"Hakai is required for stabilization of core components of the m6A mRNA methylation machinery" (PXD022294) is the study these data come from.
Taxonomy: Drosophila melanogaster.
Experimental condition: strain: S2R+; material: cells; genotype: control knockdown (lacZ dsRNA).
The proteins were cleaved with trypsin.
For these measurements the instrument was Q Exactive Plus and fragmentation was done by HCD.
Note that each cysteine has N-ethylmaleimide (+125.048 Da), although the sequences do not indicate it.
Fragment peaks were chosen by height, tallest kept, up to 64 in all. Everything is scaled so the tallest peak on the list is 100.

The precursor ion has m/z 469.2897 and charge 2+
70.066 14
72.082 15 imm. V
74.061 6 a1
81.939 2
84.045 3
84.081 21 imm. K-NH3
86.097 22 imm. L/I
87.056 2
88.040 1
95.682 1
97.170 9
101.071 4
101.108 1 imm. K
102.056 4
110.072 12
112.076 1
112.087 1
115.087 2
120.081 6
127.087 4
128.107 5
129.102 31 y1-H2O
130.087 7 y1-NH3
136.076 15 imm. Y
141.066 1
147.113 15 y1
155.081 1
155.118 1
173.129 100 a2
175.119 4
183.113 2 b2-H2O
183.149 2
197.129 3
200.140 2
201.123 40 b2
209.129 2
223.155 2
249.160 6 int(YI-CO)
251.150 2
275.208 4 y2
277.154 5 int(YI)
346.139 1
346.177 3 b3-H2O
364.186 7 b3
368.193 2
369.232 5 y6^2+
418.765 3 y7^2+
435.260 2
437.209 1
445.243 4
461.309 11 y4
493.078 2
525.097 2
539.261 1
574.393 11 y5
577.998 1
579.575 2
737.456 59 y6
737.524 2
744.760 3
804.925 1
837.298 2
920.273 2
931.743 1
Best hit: TVYISVKK (almost certain)
PTMs: none | Formula: C44H76N10O12 | Precursor error: +0.5 ppm | Explained intensity: 76% | Backbone bonds with an ion: 6 of 7 | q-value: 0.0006 | From protein: Putative ATP-dependent RNA helicase BoYb (BoYb, Q9VNP5) | Position in protein: 971-978 | Species: Drosophila melanogaster | Neutral mass: 936.565 Da